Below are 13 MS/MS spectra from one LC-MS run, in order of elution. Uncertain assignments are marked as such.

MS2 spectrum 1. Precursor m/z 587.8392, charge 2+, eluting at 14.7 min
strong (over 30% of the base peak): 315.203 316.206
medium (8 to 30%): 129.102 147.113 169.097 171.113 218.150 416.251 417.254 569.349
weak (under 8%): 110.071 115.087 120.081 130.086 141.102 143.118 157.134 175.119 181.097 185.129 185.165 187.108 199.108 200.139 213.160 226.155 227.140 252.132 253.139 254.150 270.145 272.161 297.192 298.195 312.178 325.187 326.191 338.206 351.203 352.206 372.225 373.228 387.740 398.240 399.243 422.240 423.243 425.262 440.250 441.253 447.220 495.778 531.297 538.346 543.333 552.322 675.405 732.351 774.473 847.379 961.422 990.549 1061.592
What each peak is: 175.119 y1, 312.178 y2, 425.262 y3, 538.346 y4, 675.405 y5, 338.206 y5²⁺, 774.473 y6, 387.740 y6²⁺, 990.549 y8, 495.778 y8²⁺, 1061.592 y9, 531.297 y9²⁺, 185.129 b2, 272.161 b3, 254.150 b3-H2O, 423.243 b8-H2O²⁺, 157.134 a2, 110.071 immonium H
Top candidate: IASEVHLIHR
Match confidence: 90%
Modifications: none
Formula: C52H87N17O14
Observed mass: 1173.664 Da
Specificity: one end was not made by the enzyme

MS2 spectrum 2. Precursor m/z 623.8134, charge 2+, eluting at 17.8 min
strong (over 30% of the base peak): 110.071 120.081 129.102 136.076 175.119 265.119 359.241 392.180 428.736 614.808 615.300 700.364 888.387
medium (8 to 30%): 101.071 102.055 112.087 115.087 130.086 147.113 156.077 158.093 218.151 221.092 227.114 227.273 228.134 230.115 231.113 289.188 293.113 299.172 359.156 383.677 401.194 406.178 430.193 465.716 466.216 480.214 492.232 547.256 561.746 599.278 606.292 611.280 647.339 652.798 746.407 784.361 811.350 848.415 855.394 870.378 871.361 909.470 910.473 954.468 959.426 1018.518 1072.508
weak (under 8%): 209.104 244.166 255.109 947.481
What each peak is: 175.119 y1, 359.241 y3, 700.364 y6, 428.736 y7²⁺, 888.387 b7, 1072.508 b9, 158.093 y1-NH3, 954.468 y8-NH3, 870.378 b7-H2O, 871.361 b7-NH3, 492.232 b8-H2O²⁺, 101.071 a1, 614.808 precursor-H2O²⁺, 615.300 precursor-NH3²⁺, 102.055 immonium E, 112.087 immonium R-NH3, 120.081 immonium F
Top candidate: QFDRPEDLAR
Match confidence: 75%
Observed mass: 1245.612 Da

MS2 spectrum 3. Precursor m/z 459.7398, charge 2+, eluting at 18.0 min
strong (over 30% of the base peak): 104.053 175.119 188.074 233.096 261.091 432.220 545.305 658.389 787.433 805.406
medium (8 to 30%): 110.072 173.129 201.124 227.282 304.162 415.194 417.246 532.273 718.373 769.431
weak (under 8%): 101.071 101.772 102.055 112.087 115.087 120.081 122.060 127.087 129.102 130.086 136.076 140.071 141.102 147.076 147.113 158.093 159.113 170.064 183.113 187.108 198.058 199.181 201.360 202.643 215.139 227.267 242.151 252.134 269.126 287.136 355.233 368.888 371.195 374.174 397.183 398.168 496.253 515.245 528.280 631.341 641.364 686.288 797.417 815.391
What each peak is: 175.119 y1, 304.162 y2, 432.220 y3, 545.305 y4, 658.389 y5, 787.433 y6, 261.091 b2, 374.174 b3, 158.093 y1-NH3, 287.136 y2-NH3, 415.194 y3-NH3, 528.280 y4-NH3, 641.364 y5-NH3, 233.096 a2, 242.151 internal IQ, 355.233 internal IIQ, 371.195 internal IQE, 101.071 immonium Q, 102.055 immonium E, 104.053 immonium M, 112.087 immonium R-NH3
Top candidate: MEIIQER
Match confidence: 99%
Modifications: none
Formula: C38H67N11O13S
Observed mass: 917.465 Da
Specificity: one end was not made by the enzyme

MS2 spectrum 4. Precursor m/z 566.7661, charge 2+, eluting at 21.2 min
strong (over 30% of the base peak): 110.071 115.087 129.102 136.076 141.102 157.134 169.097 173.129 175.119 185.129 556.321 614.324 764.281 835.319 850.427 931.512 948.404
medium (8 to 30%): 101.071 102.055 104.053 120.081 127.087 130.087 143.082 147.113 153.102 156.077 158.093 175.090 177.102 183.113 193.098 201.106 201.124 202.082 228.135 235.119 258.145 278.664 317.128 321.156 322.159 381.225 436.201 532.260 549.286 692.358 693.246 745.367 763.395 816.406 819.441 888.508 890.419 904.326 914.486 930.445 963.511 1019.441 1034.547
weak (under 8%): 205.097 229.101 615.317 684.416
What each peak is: 175.119 y1, 614.324 y6, 745.367 y7, 816.406 y8, 930.445 y9, 317.128 b3, 158.093 y1-NH3, 175.090 a2, 102.055 immonium E, 104.053 immonium M
Top candidate: MANAMGPEGVR
Match confidence: 90%
Modifications: none
Formula: C45H77N15O15S2
Observed mass: 1131.518 Da
Specificity: one end was not made by the enzyme

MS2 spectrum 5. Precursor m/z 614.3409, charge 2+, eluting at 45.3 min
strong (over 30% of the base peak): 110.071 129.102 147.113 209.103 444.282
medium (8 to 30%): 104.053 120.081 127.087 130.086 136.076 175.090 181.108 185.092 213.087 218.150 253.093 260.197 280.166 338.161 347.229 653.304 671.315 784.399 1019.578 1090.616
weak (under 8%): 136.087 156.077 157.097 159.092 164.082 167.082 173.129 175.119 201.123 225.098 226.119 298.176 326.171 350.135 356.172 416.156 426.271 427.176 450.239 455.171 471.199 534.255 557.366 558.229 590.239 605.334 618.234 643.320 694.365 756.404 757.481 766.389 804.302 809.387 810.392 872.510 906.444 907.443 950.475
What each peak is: 147.113 y1, 260.197 y2, 347.229 y3, 444.282 y4, 557.366 y5, 757.481 y7, 872.510 y8, 1019.578 y9, 1090.616 y10, 209.103 b2, 356.172 b3, 471.199 b4, 558.229 b5, 671.315 b6, 784.399 b7, 129.102 y1-H2O, 130.086 y1-NH3, 426.271 y4-H2O, 338.161 b3-H2O, 653.304 b6-H2O, 766.389 b7-H2O, 950.475 b9-H2O, 181.108 a2, 643.320 a6, 756.404 a7, 605.334 precursor-H2O²⁺, 157.097 internal PS-CO, 167.082 internal PS-H2O, 173.129 internal SL-CO, 185.092 internal PS, 201.123 internal SL, 280.166 internal IPS-H2O, 298.176 internal IPS, 350.135 internal FDS, 110.071 immonium H, 120.081 immonium F
Top candidate: HAFDSLIPSLK
Match confidence: 99%
Modifications: none
Formula: C57H90N14O16
Observed mass: 1226.667 Da
Specificity: one end was not made by the enzyme

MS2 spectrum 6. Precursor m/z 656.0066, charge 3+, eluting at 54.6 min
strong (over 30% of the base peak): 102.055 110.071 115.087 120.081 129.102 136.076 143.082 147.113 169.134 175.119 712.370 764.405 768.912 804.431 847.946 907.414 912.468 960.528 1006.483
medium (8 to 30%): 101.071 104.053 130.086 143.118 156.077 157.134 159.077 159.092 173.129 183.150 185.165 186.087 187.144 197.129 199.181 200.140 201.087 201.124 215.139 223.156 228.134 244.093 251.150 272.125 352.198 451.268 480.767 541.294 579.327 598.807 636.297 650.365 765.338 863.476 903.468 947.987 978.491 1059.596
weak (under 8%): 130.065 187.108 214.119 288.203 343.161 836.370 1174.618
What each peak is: 175.119 y1, 288.203 y2, 451.268 y3, 579.327 y4, 650.365 y5, 764.405 y6, 863.476 y7, 960.528 y8, 480.767 y8²⁺, 1059.596 y9, 598.807 y10²⁺, 712.370 y12²⁺, 768.912 y13²⁺, 804.431 y14²⁺, 847.946 y15²⁺, 912.468 y16²⁺, 947.987 y17²⁺, 143.082 b2, 272.125 b3, 907.414 b9, 1006.483 b10, 903.468 y16-H2O²⁺, 115.087 a2, 978.491 a10, 159.077 internal SA, 169.134 internal VP-CO, 186.087 internal NA, 197.129 internal VP, 200.140 internal LN-CO, 201.087 internal AE, 214.119 internal VN, 228.134 internal LN, 101.071 immonium Q, 102.055 immonium E, 136.076 immonium Y
Top candidate: AAESALNIDVPVNAQYIR and a sodium ion in place of a proton (+21.982 Da), position not fixed by the fragments
Match confidence: 90%
Observed mass: 1964.998 Da

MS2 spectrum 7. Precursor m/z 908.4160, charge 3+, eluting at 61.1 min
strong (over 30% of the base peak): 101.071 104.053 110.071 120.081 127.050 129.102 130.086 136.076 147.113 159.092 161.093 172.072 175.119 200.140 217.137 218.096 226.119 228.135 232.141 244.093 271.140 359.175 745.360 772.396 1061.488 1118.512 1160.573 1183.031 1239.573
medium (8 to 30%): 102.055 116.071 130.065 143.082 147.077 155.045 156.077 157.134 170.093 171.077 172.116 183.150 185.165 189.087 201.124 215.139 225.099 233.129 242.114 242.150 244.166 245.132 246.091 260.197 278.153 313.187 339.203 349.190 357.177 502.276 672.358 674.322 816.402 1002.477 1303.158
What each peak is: nothing assigned
Top candidate: no reliable match
Observed mass: 2722.226 Da

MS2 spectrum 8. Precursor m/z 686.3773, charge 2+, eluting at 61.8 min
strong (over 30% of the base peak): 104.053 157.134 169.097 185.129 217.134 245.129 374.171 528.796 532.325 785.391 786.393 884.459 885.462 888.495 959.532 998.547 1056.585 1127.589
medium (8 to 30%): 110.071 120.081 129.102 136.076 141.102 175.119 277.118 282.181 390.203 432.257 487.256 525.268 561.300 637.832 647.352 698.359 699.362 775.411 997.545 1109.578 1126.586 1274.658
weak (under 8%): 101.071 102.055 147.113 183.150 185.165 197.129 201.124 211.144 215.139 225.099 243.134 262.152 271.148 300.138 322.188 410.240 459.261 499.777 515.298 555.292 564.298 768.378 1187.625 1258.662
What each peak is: 175.119 y1, 322.188 y2, 532.325 y4, 647.352 y5, 775.411 y6, 888.495 y7, 959.532 y8, 1056.585 y9, 528.796 y9²⁺, 1187.625 y10, 1258.662 y11, 185.129 b2, 515.298 y4-NH3, 157.134 a2, 282.181 internal PAL, 300.138 internal AMP, 410.240 internal PALQ, 525.268 internal PALQD, 101.071 immonium Q, 104.053 immonium M, 120.081 immonium F
Top candidate: IAMPALQDPIFR
Match confidence: 99%
Modifications: none
Formula: C63H102N16O16S
Observed mass: 1370.740 Da
Specificity: one end was not made by the enzyme

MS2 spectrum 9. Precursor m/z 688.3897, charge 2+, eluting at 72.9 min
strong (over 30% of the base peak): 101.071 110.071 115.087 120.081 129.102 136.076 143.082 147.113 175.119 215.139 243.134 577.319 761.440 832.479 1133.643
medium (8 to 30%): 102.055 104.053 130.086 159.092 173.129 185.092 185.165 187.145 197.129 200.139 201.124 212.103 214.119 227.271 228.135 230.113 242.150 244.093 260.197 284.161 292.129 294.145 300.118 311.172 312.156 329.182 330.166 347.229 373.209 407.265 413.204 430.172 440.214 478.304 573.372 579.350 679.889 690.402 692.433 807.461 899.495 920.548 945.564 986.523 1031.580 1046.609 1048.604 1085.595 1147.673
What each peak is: 147.113 y1, 260.197 y2, 347.229 y3, 577.319 y5, 690.402 y6, 761.440 y7, 832.479 y8, 945.564 y9, 1046.609 y10, 1133.643 y11, 243.134 b2, 330.166 b3, 129.102 y1-H2O, 130.086 y1-NH3, 312.156 b3-H2O, 413.204 b4-H2O, 215.139 a2, 373.209 internal STLA, 102.055 immonium E
Top candidate: LESTLAAITESLK
Match confidence: 99%
Modifications: none
Formula: C60H106N14O22
Observed mass: 1374.765 Da
Specificity: one end was not made by the enzyme

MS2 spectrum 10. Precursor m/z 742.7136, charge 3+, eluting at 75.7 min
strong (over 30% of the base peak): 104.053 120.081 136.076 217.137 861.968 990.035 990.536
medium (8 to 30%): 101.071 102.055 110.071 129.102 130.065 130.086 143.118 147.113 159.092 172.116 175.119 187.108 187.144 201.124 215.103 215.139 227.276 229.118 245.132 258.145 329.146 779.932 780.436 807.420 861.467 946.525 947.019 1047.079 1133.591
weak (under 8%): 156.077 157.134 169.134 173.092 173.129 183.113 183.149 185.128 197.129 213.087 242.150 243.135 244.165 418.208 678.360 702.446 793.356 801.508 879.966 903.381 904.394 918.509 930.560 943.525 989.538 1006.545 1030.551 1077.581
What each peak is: 147.113 y1, 943.525 y9, 1030.551 y10, 129.102 y1-H2O, 130.086 y1-NH3, 102.055 a1, 173.092 a2, 101.071 immonium Q, 120.081 immonium F, 136.076 immonium Y
Top candidate: EAYVSVLASEFSDGQALQALK
Match confidence: 55%
Other possibilities: TEFYKLLSRHELDANDFK (prob. 10%)
More than one sequence is compatible with the scan.
Observed mass: 2225.119 Da

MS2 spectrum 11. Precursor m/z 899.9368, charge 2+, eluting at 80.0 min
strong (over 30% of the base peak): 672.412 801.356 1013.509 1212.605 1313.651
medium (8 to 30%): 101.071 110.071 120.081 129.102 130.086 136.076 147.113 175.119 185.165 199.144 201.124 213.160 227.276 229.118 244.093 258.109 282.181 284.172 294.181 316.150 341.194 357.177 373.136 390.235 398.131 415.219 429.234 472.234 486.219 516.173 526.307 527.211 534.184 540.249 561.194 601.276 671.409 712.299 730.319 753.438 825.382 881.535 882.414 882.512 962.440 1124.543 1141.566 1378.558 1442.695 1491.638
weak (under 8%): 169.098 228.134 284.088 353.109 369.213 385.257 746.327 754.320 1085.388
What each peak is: 147.113 y1, 284.172 y2, 341.194 y3, 472.234 y4, 601.276 y5, 730.319 y6, 801.356 y7, 1013.509 y9, 1141.566 y10, 1212.605 y11, 1313.651 y12, 1442.695 y13, 229.118 b2, 357.177 b3, 486.219 b4, 129.102 y1-H2O, 130.086 y1-NH3, 1124.543 y10-NH3, 882.414 b8-NH3, 201.124 a2, 185.165 internal LV-CO, 213.160 internal LV, 244.093 internal DQ, 258.109 internal QE, 373.136 internal DQE, 101.071 immonium Q, 110.071 immonium H
Top candidate: IDQETAQLVAEEMGHK
Match confidence: 99%
Modifications: none
Formula: C75H123N21O28S
Observed mass: 1797.859 Da
Specificity: one end was not made by the enzyme

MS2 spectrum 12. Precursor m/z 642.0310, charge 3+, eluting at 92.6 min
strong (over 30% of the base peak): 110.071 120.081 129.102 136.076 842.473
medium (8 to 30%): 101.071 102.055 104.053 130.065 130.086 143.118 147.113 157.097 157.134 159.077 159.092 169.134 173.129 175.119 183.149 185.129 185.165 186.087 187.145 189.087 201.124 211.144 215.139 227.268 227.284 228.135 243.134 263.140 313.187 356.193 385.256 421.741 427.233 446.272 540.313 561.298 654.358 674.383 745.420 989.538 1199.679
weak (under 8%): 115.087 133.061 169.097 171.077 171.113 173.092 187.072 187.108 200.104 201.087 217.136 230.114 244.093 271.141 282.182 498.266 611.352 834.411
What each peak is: 175.119 y1, 446.272 y4, 561.298 y5, 674.383 y6, 745.420 y7, 842.473 y8, 421.741 y8²⁺, 989.538 y9, 1199.679 y11, 157.097 b1, 228.135 b2, 356.193 b3, 427.233 b4, 540.313 b5, 611.352 b6, 129.102 a1, 157.134 internal AL-CO, 159.077 internal SA, 169.097 internal PA, 183.149 internal PL-CO, 185.129 internal AL, 186.087 internal AN, 200.104 internal AQ, 211.144 internal PL, 271.141 internal AQA, 282.182 internal PAL, 313.187 internal QAL, 101.071 immonium Q, 120.081 immonium F
Top candidate: [Carbamyl]-LAQALANPLFPALDSALR
Match confidence: 90%
Modifications: carbamylation on the N-terminus
Formula: C87H142N24O25
Observed mass: 1923.071 Da

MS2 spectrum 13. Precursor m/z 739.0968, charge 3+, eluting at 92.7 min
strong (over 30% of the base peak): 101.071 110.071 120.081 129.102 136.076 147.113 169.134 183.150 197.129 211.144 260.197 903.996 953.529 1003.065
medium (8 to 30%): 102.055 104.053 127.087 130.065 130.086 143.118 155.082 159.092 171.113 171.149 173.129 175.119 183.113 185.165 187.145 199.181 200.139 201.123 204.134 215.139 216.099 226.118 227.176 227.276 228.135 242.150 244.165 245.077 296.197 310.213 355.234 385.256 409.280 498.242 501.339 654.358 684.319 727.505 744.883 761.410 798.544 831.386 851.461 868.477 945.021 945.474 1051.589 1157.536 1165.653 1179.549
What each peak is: 147.113 y1, 260.197 y2, 187.145 y3²⁺, 501.339 y4, 727.505 y6, 798.544 y7, 1165.653 y10, 761.410 y13²⁺, 868.477 y15²⁺, 903.996 y16²⁺, 953.529 y17²⁺, 1003.065 y18²⁺, 1051.589 y19²⁺, 211.144 b2, 310.213 b3, 409.280 b4, 129.102 y1-H2O, 130.086 y1-NH3, 945.021 y17-NH3²⁺, 183.150 a2, 296.197 internal PVV, 355.234 internal LIQ, 101.071 immonium Q, 102.055 immonium E
Top candidate: LPVVATLNELSEEALIQILK with a sodium ion in place of a proton (+21.982 Da); the site is not settled
Match confidence: 90%
Observed mass: 2214.269 Da

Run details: Digest: trypsin. The technique used to fragment the peptides was HCD.